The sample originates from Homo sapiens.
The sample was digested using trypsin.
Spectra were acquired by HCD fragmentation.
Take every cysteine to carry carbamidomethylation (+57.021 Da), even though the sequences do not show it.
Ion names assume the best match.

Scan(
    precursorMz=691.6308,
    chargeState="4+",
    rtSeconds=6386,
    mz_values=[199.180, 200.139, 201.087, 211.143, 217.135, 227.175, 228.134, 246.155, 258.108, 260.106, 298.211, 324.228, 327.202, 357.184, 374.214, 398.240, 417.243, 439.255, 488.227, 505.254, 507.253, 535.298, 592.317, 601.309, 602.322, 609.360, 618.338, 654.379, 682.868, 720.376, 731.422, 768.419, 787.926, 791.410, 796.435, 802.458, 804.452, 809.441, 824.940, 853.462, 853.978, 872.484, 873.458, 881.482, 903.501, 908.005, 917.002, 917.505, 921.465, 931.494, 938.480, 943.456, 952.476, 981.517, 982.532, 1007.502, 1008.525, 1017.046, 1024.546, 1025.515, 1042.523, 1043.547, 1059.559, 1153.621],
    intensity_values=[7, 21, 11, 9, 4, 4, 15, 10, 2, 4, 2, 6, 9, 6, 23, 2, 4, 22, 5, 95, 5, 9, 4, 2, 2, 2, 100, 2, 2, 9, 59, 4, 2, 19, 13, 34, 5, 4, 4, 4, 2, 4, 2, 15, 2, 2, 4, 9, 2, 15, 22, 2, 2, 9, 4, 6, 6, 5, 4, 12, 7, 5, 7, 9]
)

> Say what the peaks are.
199.180: int. IL-CO
200.139: a2
201.087: int. AE
211.143: int. PI
227.175: int. IL
228.134: b2
246.155: y2
258.108: int. GAE
260.106: int. MQ
298.211: int. ALI
324.228: int. PIL
327.202: b3
357.184: y3-NH3
374.214: y3
398.240: b4
439.255: int. PILD
488.227: y4-NH3
505.254: y4
535.298: b5
592.317: b6
601.309: y5-NH3
609.360: int. PILDLG
618.338: y5
720.376: b7
731.422: y6
787.926: b15-NH3²⁺
791.410: b8
796.435: b15²⁺
802.458: y7
872.484: b17-H2O²⁺
881.482: b17²⁺
908.005: b18-H2O²⁺
917.002: b18²⁺
917.505: b18²⁺ iso1
921.465: b9-NH3
931.494: y8
938.480: b9
981.517: b19²⁺
1007.502: b10-H2O
1008.525: b20-NH3²⁺
1017.046: b20²⁺
1025.515: b10
1042.523: y10-NH3
1059.559: y10
1153.621: b11

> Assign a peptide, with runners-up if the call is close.
NLVAHGQAFSKPILDLGAEALIMQAR, probability 0.99

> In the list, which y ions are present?
y2, y3, y4, y5, y6, y7, y8 and y10.